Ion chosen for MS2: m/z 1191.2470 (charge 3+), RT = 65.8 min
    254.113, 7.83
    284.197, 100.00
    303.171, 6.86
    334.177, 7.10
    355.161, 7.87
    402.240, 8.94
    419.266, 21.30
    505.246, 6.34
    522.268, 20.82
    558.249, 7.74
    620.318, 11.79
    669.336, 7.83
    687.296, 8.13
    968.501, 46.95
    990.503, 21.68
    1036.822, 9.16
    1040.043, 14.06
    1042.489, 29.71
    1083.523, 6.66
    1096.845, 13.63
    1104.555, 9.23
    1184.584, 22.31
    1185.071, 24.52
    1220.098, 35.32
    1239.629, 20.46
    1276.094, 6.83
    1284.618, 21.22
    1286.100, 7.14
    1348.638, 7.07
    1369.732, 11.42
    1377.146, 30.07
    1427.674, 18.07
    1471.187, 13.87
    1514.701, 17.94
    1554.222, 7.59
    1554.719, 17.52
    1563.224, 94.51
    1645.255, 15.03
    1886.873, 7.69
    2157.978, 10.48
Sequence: LAVYPSSTGQEAC[Carbamidomethyl]EVGAALALEDRDWLFPSYR - high
Modified residues: carbamidomethylation on C13
Molecular formula: C159H239N41O51S
Theoretical neutral mass: 3570.7089 Da
Precursor mass error: +2.9 ppm
Matched intensity: 78%
Bonds covered: 18 of 31
Order not shown by the fragments: L1-V3, G16-D23, W26-L27, P29-R32
Peaks accounted for:
    254.113, 7.83 (unassigned)
    284.197, 100.00 (b3)
    303.171, 6.86 (unassigned)
    334.177, 7.10 (int AVY)
    355.161, 7.87 (unassigned)
    402.240, 8.94 (unassigned)
    419.266, 21.30 (unassigned)
    505.246, 6.34 (y4-NH3)
    522.268, 20.82 (y4)
    558.249, 7.74 (int PSSTGQ)
    620.318, 11.79 (y9(2+))
    669.336, 7.83 (y5)
    687.296, 8.13 (unassigned)
    968.501, 46.95 (y7)
    990.503, 21.68 (y17(2+))
    1036.822, 9.16 (unassigned)
    1040.043, 14.06 (y18(2+))
    1042.489, 29.71 (unassigned)
    1083.523, 6.66 (y8)
    1096.845, 13.63 (y29(3+))
    1104.555, 9.23 (y19(2+))
    1184.584, 22.31 (y20(2+))
    1185.071, 24.52 (unassigned)
    1220.098, 35.32 (y21(2+))
    1239.629, 20.46 (y9)
    1276.094, 6.83 (y22-NH3(2+))
    1284.618, 21.22 (y22(2+))
    1286.100, 7.14 (unassigned)
    1348.638, 7.07 (y23(2+))
    1369.732, 11.42 (unassigned)
    1377.146, 30.07 (y24(2+))
    1427.674, 18.07 (y25(2+))
    1471.187, 13.87 (y26(2+))
    1514.701, 17.94 (y27(2+))
    1554.222, 7.59 (y28-H2O(2+))
    1554.719, 17.52 (y28-NH3(2+))
    1563.224, 94.51 (y28(2+))
    1645.255, 15.03 (unassigned)
    1886.873, 7.69 (b19-H2O)
    2157.978, 10.48 (unassigned)

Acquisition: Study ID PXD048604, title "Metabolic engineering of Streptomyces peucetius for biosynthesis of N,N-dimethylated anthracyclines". The specimen is from Streptomyces peucetius subsp. caesius. Protein digestion was performed with trypsin. The instrument in this experiment was Q Exactive HF; ions were fragmented by HCD.